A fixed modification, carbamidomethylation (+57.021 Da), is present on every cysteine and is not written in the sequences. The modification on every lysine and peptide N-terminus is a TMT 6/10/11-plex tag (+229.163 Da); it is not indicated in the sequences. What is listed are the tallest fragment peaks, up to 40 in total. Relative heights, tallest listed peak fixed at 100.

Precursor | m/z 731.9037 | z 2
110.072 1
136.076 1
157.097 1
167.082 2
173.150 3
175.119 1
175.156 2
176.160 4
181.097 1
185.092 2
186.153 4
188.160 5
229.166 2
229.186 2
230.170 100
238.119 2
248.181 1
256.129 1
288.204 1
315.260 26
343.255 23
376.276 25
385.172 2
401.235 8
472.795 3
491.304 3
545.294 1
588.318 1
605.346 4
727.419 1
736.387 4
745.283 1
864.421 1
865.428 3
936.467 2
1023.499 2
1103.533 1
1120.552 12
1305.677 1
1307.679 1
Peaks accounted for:
ion	m/z
y1	376.276
y2	491.304
y3	605.346
y4	736.387
y5	865.428
y6	936.467
y7	1023.499
y8	1120.552
b1	343.255
b5	727.419
y3-NH3	588.318
y8-NH3	1103.533
a1	315.260
PS-CO internal	157.097
PS-H2O internal	167.082
PS internal	185.092
PSA-H2O internal	238.119
PSA internal	256.129
PSAE internal	385.172
intact tag	230.170
Matches:
* IPSAEMNDK	firm, 99%
Molecular formula: C57[13C]8H109N13[15N]2O20S | Precursor error: +1.7 ppm | Cleavages seen: 8 of 8 | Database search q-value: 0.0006 | Protein match: Titin (Ttn, A2ASS6) | Residues: 7592-7600 | Protein's organism: Mus musculus | Order taken from the database: none

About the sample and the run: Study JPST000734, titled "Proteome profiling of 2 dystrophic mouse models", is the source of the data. Sample: Mus musculus. The sample: strain: C57BL/6 background; material: tibialis anterior muscle; health: mixed: healthy and Duchenne muscular dystrophy models; time: 16 weeks of age; multiplexed genotypes: wild type, mdx, mdx52 (3 mice each); fraction: IEF fraction 46. The proteins underwent trypsin digestion. The peptide ions were fragmented by HCD; the mass spectrometer was Q Exactive.